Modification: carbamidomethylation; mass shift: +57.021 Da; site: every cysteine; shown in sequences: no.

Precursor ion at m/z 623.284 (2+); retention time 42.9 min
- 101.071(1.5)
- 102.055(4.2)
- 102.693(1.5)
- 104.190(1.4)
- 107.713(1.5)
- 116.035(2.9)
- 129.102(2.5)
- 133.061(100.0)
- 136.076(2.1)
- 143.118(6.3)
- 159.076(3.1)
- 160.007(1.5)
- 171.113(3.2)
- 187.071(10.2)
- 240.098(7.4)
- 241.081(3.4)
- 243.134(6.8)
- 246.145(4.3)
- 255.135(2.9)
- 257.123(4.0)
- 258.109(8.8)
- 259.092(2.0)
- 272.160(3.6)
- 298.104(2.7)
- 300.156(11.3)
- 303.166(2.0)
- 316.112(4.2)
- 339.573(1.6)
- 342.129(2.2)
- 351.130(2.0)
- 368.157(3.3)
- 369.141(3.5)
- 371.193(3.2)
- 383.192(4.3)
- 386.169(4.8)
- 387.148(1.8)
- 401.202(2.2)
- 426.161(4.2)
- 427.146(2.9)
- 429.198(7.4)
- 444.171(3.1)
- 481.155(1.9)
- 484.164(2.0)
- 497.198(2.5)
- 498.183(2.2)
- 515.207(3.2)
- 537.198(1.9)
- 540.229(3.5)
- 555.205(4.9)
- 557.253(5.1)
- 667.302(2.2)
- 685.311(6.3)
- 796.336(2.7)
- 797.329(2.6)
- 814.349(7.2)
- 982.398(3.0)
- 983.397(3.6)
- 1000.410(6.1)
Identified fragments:
133.061	y1
246.145	y2
303.166	y3
187.071	b2
300.156	b3
429.198	b4
557.253	b5
685.311	b6
814.349	b7
1000.410	b9
116.035	y1-NH3
540.229	b5-NH3
667.302	b6-H2O
796.336	b7-H2O
797.329	b7-NH3
982.398	b9-H2O
983.397	b9-NH3
159.076	a2
272.160	a3
401.202	a4
143.118	internal GI-CO
171.113	internal GI
240.098	internal EQ-H2O
241.081	internal EE-H2O
243.134	internal LE
257.123	internal QQ
258.109	internal EQ
259.092	internal EE
298.104	internal EEG-H2O
316.112	internal EEG
368.157	internal EQQ-H2O
369.141	internal QEE-H2O
371.193	internal LEQ
386.169	internal EQQ
387.148	internal QEE
444.171	internal QEEG
515.207	internal EQQE
101.071	Imm-Q
102.055	Imm-E
Candidates:
1) DALEQQEEGIN	very high, 99%
Modified residues: none
Elemental formula: C50H80N14O23
Theoretical neutral mass: 1244.5521 Da
Bond coverage: 9 of 10
From protein: PRA1 family protein 3 (ARL6IP5, O75915)

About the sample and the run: The analysed material came from Homo sapiens. Sarkosyl-insoluble filaments, HFIP disassembly, urea, reduction/alkylation, chymotrypsin digestion, STAGE-tip fractionation (5-60% MeCN), nanoLC C18, Q Exactive Plus, DDA top15. Experimental condition: material: prefrontal cortex, sarkosyl-insoluble filament extract; clinical group: FTLD-TDP type C; extract: sarkosyl-insoluble, chymotrypsin digest; fraction: 5. enzyme=chymotrypsin. Mass spectrometer Q Exactive Plus, fragmentation HCD.